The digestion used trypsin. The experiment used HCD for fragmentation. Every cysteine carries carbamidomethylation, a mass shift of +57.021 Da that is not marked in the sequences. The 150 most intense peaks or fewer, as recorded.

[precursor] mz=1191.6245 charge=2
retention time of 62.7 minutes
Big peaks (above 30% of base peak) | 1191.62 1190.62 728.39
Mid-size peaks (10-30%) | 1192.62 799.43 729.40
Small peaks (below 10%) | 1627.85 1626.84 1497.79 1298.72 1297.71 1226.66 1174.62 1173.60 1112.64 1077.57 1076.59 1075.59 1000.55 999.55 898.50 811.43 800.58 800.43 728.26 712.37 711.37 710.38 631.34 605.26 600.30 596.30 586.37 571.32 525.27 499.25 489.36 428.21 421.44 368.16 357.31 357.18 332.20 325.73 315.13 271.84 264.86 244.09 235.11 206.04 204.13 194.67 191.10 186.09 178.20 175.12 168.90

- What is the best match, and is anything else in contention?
  1) LENAAGTVESLANLTVAPPTTQGK (confidence 90%)

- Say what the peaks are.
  {"186.09": "int. NA", "204.13": "y(2)", "244.09": "int. EN", "315.13": "int. ENA", "332.20": "y(3)", "357.18": "b(3)", "428.21": "b(4)", "499.25": "b(5)", "631.34": "y(6)", "710.38": "y(7)-H2O", "711.37": "y(7)-NH3", "712.37": "y(7)-NH3+i", "728.39": "y(7)", "729.40": "y(7)+i", "799.43": "y(8)", "800.43": "y(8)+i", "898.50": "y(9)", "999.55": "y(10)", "1112.64": "y(11)", "1191.62": "precursor^2", "1226.66": "y(12)", "1297.71": "y(13)", "1298.72": "y(13)+i"}

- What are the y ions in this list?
  y2, y3, y6, y7, y8, y9, y10, y11, y12 and y13.